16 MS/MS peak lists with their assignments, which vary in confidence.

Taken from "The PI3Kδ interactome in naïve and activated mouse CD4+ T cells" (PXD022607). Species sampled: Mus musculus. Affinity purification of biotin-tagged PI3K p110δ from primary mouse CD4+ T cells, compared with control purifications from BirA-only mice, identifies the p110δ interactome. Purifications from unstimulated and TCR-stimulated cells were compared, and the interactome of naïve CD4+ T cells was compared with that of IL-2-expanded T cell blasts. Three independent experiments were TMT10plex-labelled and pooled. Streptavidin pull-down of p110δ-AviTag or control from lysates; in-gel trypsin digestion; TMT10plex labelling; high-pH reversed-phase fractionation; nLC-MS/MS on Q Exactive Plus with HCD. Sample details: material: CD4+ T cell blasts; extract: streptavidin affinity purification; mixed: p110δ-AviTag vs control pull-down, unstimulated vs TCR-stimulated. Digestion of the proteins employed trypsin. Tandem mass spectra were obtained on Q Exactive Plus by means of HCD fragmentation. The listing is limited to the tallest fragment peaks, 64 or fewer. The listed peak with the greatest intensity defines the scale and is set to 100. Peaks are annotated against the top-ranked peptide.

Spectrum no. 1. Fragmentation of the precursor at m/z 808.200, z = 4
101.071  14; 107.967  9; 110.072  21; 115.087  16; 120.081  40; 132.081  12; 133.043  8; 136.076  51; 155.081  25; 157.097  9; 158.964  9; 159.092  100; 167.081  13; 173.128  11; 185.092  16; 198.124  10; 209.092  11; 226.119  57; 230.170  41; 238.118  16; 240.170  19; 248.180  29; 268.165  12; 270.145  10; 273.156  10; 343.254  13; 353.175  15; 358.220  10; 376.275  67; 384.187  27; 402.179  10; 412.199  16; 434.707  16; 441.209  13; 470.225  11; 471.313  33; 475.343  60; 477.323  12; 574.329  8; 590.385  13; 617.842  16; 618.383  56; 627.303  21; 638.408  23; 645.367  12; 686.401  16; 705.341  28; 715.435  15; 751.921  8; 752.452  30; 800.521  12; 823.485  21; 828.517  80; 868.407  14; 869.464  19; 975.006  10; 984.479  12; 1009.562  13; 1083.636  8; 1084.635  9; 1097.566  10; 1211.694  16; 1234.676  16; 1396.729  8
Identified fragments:
ion	m/z
y1+ +K[TMT6plex]	376.275
y2+ +V	475.343
y3+ +Y	638.408
y4+ +N	752.452
y5+ +A	823.485
y6+ +W	1009.562
y8+ +PQ	1234.676
y8++	617.842
b1+ +[TMT6plex]-L	343.254
b2+ +Q	471.313
b3+ +F	618.383
b4+ +P	715.435
b5+ +L	828.517
b8+ +PSA	1083.636
b9+ +Q	1211.694
a3+	590.385
a5+	800.521
internal PG	155.081
internal PS-CO	157.097
internal PS-H2O	167.081
internal PS	185.092
internal PQ-CO	198.124
internal PQ	226.119
internal PGI	268.165
internal PSAQ	384.187
internal QWS	402.179
internal PQW	412.199
immonium Q	101.071
immonium F	120.081
immonium Y	136.076
immonium W	159.092
cleaved tag	230.170
b8+ isotope	1084.635
Suggested sequence: [TMT6plex]-LQFPLPSAQWSLEPGIPQWANYVK[TMT6plex] via the M+2 peak, confident, 99%

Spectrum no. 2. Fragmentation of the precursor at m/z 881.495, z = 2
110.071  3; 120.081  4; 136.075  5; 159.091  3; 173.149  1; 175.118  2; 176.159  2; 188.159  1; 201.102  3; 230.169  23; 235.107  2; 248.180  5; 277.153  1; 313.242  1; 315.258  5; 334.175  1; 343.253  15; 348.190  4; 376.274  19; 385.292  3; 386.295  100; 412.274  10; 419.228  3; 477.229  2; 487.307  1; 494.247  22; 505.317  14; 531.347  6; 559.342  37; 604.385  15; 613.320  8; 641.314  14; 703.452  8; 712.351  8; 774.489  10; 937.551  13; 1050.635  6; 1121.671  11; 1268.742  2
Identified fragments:
ion	m/z
y1+ +K[TMT6plex]	376.274
y2+ +E	505.317
y3+ +V	604.385
y4+ +V	703.452
y5+ +A	774.489
y6+ +Y	937.551
y7+ +L	1050.635
y8+ +A	1121.671
y9+ +F	1268.742
b1+ +[TMT6plex]-L	343.253
b2+ +C[Trioxidation]	494.247
b3+ +F	641.314
b4+ +A	712.351
y2-H2O+	487.307
a1+	315.258
a3+	613.320
internal YA	235.107
internal LY	277.153
internal YAV	334.175
internal ALY	348.190
internal ALYA	419.228
immonium F	120.081
immonium Y	136.075
cleaved tag	230.169
Suggested sequence: [TMT6plex]-LC[Trioxidation]FALYAVVEK[TMT6plex], probable, 90%

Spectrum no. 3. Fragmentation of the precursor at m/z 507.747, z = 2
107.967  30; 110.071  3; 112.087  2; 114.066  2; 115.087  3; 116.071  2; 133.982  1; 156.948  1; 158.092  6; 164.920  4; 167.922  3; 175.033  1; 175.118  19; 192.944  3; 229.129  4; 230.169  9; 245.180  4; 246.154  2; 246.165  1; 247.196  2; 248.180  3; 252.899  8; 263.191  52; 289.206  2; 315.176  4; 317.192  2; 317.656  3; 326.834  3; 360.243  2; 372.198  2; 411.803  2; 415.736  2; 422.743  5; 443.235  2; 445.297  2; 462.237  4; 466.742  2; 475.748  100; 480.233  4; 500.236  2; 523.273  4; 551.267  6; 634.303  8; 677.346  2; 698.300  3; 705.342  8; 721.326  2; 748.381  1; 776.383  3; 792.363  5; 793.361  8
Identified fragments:
ion	m/z
y1+ +R	175.118
y2+ +A	246.154
y3+ +A	317.192
b2+ +[TMT6plex]-SM[Dioxidation]	480.233
b3+ +A	551.267
b4+ +M[Oxidation]	698.300
y1-NH3+	158.092
y2-NH3+	229.129
b4-CH4SO+	634.303
b5-CH4SO+	705.342
b6-CH4SO+	776.383
a1+	289.206
a3+	523.273
prec-CH4SO++	475.748
immonium R-NH3	112.087
cleaved tag	230.169
Suggested sequence: [TMT6plex]-SM[Dioxidation]AM[Oxidation]AAR, possible, 40%; or none of these, possible, 60%

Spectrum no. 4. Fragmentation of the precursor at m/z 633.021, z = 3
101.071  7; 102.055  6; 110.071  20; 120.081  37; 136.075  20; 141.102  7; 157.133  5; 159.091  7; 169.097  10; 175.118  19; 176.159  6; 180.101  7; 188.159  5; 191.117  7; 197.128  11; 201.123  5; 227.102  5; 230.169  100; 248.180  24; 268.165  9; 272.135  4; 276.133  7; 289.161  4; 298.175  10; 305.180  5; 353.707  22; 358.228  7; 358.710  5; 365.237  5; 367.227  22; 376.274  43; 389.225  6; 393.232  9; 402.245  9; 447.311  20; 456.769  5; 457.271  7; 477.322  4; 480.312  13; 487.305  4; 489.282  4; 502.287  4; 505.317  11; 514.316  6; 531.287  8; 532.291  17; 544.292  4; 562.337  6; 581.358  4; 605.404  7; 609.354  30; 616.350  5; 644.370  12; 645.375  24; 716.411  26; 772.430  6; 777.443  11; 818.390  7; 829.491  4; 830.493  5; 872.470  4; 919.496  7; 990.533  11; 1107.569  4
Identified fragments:
ion	m/z
y1+ +K[TMT6plex]	376.274
y2+ +E	505.317
b2+ +[TMT6plex]-GA	358.228
b4+ +SS	532.291
b5+ +I	645.375
b6+ +A	716.411
b7+ +I	829.491
y2-H2O+	487.305
y3-H2O+	616.350
immonium E	102.055
cleaved tag	230.169
b7+ isotope	830.493
Suggested sequence: [TMT6plex]-GASSIAITALM[Oxidation]EEK[TMT6plex] via the M+2 peak, confident, 99%

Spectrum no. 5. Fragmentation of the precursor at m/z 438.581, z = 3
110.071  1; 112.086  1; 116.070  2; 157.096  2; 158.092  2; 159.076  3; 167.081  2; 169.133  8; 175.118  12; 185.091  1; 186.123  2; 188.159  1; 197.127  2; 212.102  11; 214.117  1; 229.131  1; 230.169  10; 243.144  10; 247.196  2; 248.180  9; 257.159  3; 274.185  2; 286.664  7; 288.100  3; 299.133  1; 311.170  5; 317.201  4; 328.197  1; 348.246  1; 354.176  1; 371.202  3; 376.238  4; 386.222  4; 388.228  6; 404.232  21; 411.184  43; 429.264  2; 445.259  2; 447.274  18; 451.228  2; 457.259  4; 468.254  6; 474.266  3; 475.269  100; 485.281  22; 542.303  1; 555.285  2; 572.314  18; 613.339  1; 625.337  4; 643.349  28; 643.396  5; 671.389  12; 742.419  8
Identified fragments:
ion	m/z
y1+ +R	175.118
y2+ +V	274.185
y3+ +N	388.228
y4+ +P	485.281
y4++	243.144
y6+ +AS	643.349
b1+ +[TMT6plex]-S	317.201
b2+ +S	404.232
b3+ +A	475.269
b5+ +PV	671.389
y1-NH3+	158.092
y2-NH3+	257.159
y3-NH3+	371.202
y4-NH3+	468.254
y5-NH3+	555.285
y6-H2O+	625.337
b2-H2O+	386.222
b3-H2O+	457.259
a2+	376.238
a3+	447.274
a5+	643.396
internal SP-CO	157.096
internal SA	159.076
internal SP-H2O	167.081
internal PV-CO	169.133
internal SP	185.091
internal NV-CO	186.123
internal PV	197.127
internal PN	212.102
internal NV	214.117
internal SPN	299.133
internal PNV	311.170
immonium R-NH3	112.086
cleaved tag	230.169
Suggested sequence: [TMT6plex]-SSAPVASPNVR, confident, 99%

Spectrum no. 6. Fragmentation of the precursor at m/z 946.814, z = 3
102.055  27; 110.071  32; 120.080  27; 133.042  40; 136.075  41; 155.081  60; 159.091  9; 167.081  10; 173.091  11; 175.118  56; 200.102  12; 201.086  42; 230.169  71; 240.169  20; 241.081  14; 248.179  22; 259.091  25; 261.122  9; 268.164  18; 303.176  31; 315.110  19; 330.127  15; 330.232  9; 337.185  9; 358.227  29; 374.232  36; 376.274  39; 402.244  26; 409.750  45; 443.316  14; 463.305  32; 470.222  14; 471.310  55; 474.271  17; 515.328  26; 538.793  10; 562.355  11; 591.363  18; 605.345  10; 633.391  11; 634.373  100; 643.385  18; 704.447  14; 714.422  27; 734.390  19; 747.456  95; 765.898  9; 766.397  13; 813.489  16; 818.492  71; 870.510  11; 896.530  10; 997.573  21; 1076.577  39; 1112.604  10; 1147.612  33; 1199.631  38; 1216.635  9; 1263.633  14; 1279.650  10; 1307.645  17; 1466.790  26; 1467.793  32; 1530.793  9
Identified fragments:
ion	m/z
y1+ +R	175.118
y2+ +Q	303.176
y3+ +V	402.244
y4+ +L	515.328
y5+ +Q	643.385
y6+ +A	714.422
y7+ +V	813.489
y11+	1263.633
y14+ +PGI	1530.793
y14++	765.898
b2+ +[TMT6plex]-GA	358.227
b3+ +I	471.310
b4+ +Y	634.373
b5+ +L	747.456
b6+ +A	818.492
b8+ +EE	1076.577
b9+ +A	1147.612
b10+ +C[Carbamidomethyl]	1307.645
y8-CH4SO+	896.530
y9-CH4SO+	997.573
y10-CH4SO+	1112.604
y11-CH4SO+	1199.631
y14-CH4SO+	1466.790
a2+	330.232
a3+	443.316
a10+	1279.650
internal PG	155.081
internal AE-CO	173.091
internal AQ	200.102
internal AE	201.086
internal EE-H2O	241.081
internal EE	259.091
internal PGI	268.164
internal C[Carbamidomethyl]PG	315.110
internal AEE	330.127
internal PGISD	470.222
immonium E	102.055
immonium C(cam)	133.042
immonium Y	136.075
cleaved tag	230.169
y14++ isotope	766.397
y14-CH4SO+ isotope	1467.793
Suggested sequence: [TMT6plex]-GAIYLAEEAC[Carbamidomethyl]PGISDTM[Oxidation]VAQLVQR via the M+1 peak, confident, 98%

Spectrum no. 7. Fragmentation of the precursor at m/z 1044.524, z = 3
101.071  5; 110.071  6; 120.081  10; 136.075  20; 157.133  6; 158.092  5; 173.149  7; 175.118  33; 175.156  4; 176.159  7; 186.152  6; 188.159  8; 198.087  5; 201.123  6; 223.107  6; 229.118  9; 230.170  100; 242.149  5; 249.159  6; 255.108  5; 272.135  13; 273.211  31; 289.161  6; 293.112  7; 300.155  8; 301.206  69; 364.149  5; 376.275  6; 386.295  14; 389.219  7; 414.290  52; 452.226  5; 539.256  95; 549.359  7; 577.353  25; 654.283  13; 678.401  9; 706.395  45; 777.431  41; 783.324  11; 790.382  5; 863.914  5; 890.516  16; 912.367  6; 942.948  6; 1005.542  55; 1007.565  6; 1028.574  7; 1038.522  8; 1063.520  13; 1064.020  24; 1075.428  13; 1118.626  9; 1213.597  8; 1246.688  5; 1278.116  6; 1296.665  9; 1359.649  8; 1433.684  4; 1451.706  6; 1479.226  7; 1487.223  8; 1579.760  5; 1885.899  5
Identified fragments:
ion	m/z
y1+ +R	175.118
y2+ +N	289.161
y3+ +Y	452.226
y4+ +S	539.256
y5+ +D	654.283
y6+ +E	783.324
y7+ +E	912.367
y8+ +Y	1075.428
y10+ +FK[TMT6plex]	1579.760
y10++	790.382
y11++ +F	863.914
y13++ +SA	942.948
y15++ +LQ	1063.520
b1+ +[TMT6plex]-A	301.206
b2+ +L	414.290
b3+ +Y	577.353
b4+ +E	706.395
b5+ +A	777.431
b6+ +L	890.516
b7+ +D	1005.542
b8+ +L	1118.626
b9+ +Q	1246.688
b14++	1028.574
b18++	1296.665
y1-NH3+	158.092
y2-NH3+	272.135
a1+	273.211
a2+	386.295
a3+	549.359
a4+	678.401
prec-NH3+++	1038.522
internal LD-CO	201.123
internal LD	229.118
internal LQ	242.149
internal YE	293.112
internal ALD	300.155
internal YEA	364.149
immonium Q	101.071
immonium F	120.081
immonium Y	136.075
cleaved tag	230.170
y15++ isotope	1064.020
Suggested sequence: [TMT6plex]-ALYEALDLQSAFFK[TMT6plex]YEEDSYNR via the M+1 peak, confident, 98%

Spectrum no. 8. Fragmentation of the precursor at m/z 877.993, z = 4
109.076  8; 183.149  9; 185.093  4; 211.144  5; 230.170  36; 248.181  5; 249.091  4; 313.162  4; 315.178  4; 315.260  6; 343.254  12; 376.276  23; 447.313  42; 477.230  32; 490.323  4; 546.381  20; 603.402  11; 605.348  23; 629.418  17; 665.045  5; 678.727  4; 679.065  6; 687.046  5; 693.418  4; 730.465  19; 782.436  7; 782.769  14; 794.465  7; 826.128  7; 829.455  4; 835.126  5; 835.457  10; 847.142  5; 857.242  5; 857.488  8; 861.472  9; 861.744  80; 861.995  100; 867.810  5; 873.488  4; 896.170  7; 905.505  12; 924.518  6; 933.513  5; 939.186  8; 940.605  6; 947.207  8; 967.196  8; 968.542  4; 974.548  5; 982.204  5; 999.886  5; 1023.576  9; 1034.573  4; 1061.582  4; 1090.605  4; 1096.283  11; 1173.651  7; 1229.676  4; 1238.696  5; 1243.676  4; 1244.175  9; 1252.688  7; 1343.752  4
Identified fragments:
ion	m/z
y1+ +K[TMT6plex]	376.276
y2+ +A	447.313
y3+ +V	546.381
y4+ +M[Oxidation]	693.418
y5+ +T	794.465
b1+ +[TMT6plex]-L	343.254
b2+ +F	490.323
b3+ +D	605.348
b5+ +QQ	861.472
b6+ +L	974.548
b7+ +S	1061.582
b19+++	782.436
b21+++ +AS	835.126
y4-CH4SO+	629.418
y5-CH4SO+	730.465
y7-CH4SO+	940.605
b21-NH3++	1243.676
a1+	315.260
cleaved tag	230.170
b19+++ isotope	782.769
b21+++ isotope	835.457
b21-NH3++ isotope	1244.175
Suggested sequence: [TMT6plex]-LFDQQLSPGLRPRPQVPGEASPITM[Oxidation]VAK[TMT6plex] via the M+2 peak, likely, 70%; or [TMT6plex]-LFDQQLSPGLRPRPQ[Deamidated]VPGEASPITM[Oxidation]VAK[TMT6plex] via the M+1 peak, unlikely, 20%

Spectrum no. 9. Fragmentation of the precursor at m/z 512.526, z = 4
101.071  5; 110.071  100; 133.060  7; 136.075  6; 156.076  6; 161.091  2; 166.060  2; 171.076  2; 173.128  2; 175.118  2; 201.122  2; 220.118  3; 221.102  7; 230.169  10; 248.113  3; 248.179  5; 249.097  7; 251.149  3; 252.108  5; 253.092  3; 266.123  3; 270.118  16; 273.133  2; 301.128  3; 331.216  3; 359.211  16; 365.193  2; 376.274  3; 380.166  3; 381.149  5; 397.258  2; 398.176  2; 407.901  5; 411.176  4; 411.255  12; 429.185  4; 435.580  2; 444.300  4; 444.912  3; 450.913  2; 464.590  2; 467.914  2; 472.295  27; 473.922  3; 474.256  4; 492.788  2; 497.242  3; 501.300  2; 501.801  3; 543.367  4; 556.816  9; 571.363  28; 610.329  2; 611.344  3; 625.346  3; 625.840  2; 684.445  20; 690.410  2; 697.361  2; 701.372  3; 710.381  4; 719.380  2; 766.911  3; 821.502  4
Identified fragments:
ion	m/z
y1+ +N	133.060
y2+ +H	270.118
y3+ +Q	398.176
y4+ +V	497.242
y5+ +L	610.329
y6+ +S	697.361
b1+ +[TMT6plex]-E	359.211
b2+ +L	472.295
b3+ +V	571.363
b4+ +L	684.445
b5+ +H	821.502
b5++	411.255
b6++ +Y	492.788
b7++ +Q	556.816
b8++ +H	625.346
b9+++ +T	450.913
b10++ +S	719.380
y2-H2O+	252.108
y2-NH3+	253.092
y3-H2O+	380.166
y3-NH3+	381.149
b10-H2O++	710.381
a1+	331.216
a2+	444.300
a3+	543.367
internal SL-CO	173.128
internal SL	201.122
internal LH	251.149
internal QH	266.123
internal HY-CO	273.133
internal HY	301.128
internal VQH	365.193
internal HYQ	429.185
immonium Q	101.071
immonium H	110.071
immonium Y	136.075
cleaved tag	230.169
Suggested sequence: [TMT6plex]-ELVLHYQHTSLVQHN, confident, 99%

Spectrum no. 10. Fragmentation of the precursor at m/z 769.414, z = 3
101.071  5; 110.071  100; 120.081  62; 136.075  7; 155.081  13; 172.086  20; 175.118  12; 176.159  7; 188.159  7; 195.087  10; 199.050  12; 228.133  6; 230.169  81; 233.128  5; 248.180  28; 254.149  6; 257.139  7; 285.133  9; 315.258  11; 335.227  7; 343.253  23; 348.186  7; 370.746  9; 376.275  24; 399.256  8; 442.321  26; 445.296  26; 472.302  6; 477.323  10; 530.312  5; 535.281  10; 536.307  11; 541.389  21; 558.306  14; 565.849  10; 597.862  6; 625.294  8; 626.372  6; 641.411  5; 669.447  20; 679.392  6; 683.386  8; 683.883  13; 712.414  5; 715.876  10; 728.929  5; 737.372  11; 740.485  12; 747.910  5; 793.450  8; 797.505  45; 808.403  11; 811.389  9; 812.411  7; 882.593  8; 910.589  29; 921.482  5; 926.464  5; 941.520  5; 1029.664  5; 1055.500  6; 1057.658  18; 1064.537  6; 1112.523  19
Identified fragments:
ion	m/z
y1+ +K[TMT6plex]	376.275
y2+ +C[Carbamidomethyl]	536.307
y4+ +M[Dioxidation]L	812.411
y6+ +NE	1055.500
y7+ +G	1112.523
y8++ +H	625.294
b1+ +[TMT6plex]-L	343.253
b2+ +V	442.321
b3+ +V	541.389
b4+ +Q	669.447
b5+ +A	740.485
b6+ +G	797.505
b7+ +L	910.589
b8+ +F	1057.658
b9++ +H	597.862
b10++ +G	626.372
b12++ +NE	747.910
a1+	315.258
a7+	882.593
a8+	1029.664
internal HG	195.087
internal VQ	228.133
internal FH-CO	257.139
internal FH	285.133
immonium Q	101.071
immonium H	110.071
immonium F	120.081
cleaved tag	230.169
Suggested sequence: [TMT6plex]-LVVQAGLFHGNEM[Dioxidation]LC[Carbamidomethyl]K[TMT6plex], probable, 90%

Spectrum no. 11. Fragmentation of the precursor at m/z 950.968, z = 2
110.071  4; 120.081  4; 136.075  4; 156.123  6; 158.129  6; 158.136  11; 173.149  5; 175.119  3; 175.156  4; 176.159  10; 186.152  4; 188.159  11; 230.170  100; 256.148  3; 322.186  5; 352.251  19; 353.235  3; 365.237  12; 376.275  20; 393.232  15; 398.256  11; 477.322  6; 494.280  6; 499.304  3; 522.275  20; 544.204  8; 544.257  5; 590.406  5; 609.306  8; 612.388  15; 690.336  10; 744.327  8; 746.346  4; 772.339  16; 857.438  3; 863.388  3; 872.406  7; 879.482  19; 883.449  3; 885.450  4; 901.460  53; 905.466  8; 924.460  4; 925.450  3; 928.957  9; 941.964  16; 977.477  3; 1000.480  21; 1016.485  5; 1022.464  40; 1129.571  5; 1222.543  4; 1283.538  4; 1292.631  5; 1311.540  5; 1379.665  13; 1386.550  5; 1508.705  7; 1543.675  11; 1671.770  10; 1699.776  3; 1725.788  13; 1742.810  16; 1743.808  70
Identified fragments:
ion	m/z
y1+ +K[TMT6plex]	376.275
y2+ +T	477.322
y3+ +L	590.406
y5+ +C[Carbamidomethyl]E[Cation:Na]	901.460
y6+ +D	1016.485
y7+ +L	1129.571
y8+ +Y	1292.631
y9+ +S	1379.665
y9++	690.336
y10+ +E	1508.705
b1+ +[TMT6plex]-Y	393.232
b2+ +E	522.275
b3+ +S	609.306
b5+ +YL	885.450
b6+ +D	1000.480
b8+ +C[Carbamidomethyl]E[Cation:Na]	1311.540
y5-H2O+	883.449
y10-NH3++	746.346
a1+	365.237
a2+	494.280
a8+	1283.538
prec-H2O++	941.964
immonium Y	136.075
cleaved tag	230.170
Suggested sequence: [TMT6plex]-YESYLDC[Carbamidomethyl]ELTK[TMT6plex] plus a sodium ion in place of a proton (+21.982 Da), site not determined, probable, 90%

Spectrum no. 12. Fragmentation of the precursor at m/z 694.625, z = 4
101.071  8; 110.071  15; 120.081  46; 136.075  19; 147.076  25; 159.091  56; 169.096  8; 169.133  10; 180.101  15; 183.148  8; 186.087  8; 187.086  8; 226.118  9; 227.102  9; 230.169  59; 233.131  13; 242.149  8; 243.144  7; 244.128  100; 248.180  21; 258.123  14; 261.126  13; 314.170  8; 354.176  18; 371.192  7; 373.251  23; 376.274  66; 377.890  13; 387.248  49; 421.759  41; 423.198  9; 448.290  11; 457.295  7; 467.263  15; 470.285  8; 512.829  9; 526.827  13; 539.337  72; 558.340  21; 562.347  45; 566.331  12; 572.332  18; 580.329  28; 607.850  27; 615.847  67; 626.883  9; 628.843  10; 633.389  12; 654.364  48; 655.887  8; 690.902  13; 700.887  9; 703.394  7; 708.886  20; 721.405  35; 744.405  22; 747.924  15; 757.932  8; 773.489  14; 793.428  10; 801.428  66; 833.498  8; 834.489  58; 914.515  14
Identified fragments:
ion	m/z
y1+ +K[TMT6plex]	376.274
y2+ +Y	539.337
y3+ +D	654.364
y4+ +F	801.428
y5+ +L	914.515
b3+ +[TMT6plex]-K[TMT6plex]AD	773.489
b3++	387.248
b4++ +C[Carbamidomethyl]	467.263
b6++ +PI	572.332
b7++ +A	607.850
b8++ +W[Oxidation]	708.886
b9++ +A	744.405
immonium F	120.081
immonium Y	136.075
immonium W	159.091
cleaved tag	230.169
Suggested sequence: [TMT6plex]-K[TMT6plex]ADC[Carbamidomethyl]PIAW[Oxidation]ANLM[Oxidation]LFDYK[TMT6plex], possible, 60%; or [TMT6plex]-K[TMT6plex]ADC[Carbamidomethyl]P[Oxidation]IAWANLM[Oxidation]LFDYK[TMT6plex], unlikely, 10%; or none of these, unlikely, 30%

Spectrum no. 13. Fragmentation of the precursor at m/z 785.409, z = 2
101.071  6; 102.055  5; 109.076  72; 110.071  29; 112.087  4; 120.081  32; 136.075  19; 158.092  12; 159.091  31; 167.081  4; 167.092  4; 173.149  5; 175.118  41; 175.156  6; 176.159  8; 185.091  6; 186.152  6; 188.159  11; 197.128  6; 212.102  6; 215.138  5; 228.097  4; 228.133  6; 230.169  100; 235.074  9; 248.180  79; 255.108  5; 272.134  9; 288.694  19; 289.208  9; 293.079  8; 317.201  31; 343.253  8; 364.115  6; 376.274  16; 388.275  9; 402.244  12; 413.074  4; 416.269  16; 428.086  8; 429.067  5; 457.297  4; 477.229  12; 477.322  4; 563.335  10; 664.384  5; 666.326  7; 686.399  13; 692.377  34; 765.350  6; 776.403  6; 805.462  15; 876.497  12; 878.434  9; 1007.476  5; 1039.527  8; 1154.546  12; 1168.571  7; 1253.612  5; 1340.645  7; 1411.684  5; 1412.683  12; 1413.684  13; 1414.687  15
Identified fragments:
ion	m/z
y1+ +R	175.118
y3+ +LN	402.244
y6+ +AM[Dioxidation]E	765.350
y7+ +I	878.434
y8+ +E	1007.476
y9+ +F	1154.546
y10+ +V	1253.612
b1+ +[TMT6plex]-S	317.201
b2+ +V	416.269
b3+ +F	563.335
b4+ +E	692.377
b5+ +I	805.462
b6+ +A	876.497
b7+ +M[Dioxidation]	1039.527
b8+ +E	1168.571
y1-NH3+	158.092
y2-NH3+	272.134
a1+	289.208
a2+	388.275
a4+	664.384
prec-H2O++	776.403
internal AM[Dioxidation]E	364.115
immonium E	102.055
immonium R-NH3	112.087
immonium F	120.081
cleaved tag	230.169
Suggested sequence: [TMT6plex]-SVFEIAM[Dioxidation]ELNR, probable, 90%

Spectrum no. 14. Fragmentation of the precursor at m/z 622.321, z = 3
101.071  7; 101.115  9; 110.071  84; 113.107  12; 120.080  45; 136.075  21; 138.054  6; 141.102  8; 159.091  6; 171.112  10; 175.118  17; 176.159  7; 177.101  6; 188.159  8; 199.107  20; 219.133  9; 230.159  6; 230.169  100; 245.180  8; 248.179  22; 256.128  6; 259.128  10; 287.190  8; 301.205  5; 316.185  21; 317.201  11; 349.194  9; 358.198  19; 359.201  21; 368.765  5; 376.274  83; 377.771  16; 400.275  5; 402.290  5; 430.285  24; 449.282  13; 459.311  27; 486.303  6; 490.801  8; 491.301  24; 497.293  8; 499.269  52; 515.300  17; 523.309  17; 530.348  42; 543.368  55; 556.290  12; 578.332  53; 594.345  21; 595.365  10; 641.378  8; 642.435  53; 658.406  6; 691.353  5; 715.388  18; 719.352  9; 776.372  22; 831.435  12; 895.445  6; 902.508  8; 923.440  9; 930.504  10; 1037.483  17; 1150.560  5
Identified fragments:
ion	m/z
y1+ +K[TMT6plex]	376.274
y2+ +D	491.301
y3+ +S	578.332
y4+ +H	715.388
y4++	358.198
b1+ +[TMT6plex]-G	287.190
b3+ +PN[Deamidated]	499.269
b4+ +G	556.290
b5+ +Y	719.352
b6+ +G	776.372
b7+ +F	923.440
b8+ +N	1037.483
b9+ +L	1150.560
y4-H2O++	349.194
a5+	691.353
a7+	895.445
immonium H	110.071
immonium F	120.080
immonium Y	136.075
cleaved tag	230.169
Suggested sequence: [TMT6plex]-GPN[Deamidated]GYGFNLHSDK[TMT6plex], confident, 98%

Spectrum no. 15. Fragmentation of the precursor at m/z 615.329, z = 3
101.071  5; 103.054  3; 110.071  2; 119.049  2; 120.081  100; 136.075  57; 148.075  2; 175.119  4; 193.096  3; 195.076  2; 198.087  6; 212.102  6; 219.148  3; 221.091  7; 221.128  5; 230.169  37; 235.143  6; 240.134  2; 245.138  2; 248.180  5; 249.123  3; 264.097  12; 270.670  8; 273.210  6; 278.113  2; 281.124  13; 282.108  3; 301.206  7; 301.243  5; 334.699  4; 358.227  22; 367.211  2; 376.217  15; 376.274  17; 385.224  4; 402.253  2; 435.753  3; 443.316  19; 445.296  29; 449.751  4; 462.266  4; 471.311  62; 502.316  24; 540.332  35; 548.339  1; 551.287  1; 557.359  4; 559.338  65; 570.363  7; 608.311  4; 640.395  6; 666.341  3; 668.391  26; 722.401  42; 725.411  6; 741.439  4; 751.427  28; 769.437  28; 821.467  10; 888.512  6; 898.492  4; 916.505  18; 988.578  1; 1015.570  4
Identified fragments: nothing assigned
Suggested sequence: unassigned

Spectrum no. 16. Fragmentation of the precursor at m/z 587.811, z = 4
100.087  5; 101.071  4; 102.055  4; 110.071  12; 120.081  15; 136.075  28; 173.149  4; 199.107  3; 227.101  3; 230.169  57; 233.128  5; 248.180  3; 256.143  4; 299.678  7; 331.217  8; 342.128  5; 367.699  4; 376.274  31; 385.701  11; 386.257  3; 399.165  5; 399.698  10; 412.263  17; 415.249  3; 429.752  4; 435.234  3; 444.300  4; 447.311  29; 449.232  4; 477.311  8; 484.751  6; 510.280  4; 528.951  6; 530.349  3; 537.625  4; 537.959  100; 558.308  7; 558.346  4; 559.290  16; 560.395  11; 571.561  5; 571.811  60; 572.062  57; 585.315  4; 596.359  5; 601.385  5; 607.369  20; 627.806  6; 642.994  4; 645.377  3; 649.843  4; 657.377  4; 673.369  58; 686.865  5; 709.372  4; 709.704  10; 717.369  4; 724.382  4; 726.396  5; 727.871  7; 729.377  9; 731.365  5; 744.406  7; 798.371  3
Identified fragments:
ion	m/z
y1+ +K[TMT6plex]	376.274
y2+ +A	447.311
y3+ +I	560.395
y9++	686.865
y10+++ +R	510.280
y11+++ +M[Oxidation]	559.290
b1+ +[TMT6plex]-T	331.217
b2+ +L	444.300
b3+ +N	558.346
b4+ +D	673.369
a3+	530.349
a4+	645.377
prec-CH4SO++++	571.811
immonium Q	101.071
immonium E	102.055
immonium Y	136.075
cleaved tag	230.169
prec-CH4SO++++ isotope	572.062
Suggested sequence: [TMT6plex]-TLNDM[Oxidation]RQEYEQLIAK[TMT6plex] with a sodium ion in place of a proton (+21.982 Da) (unlocalised), probable, 90%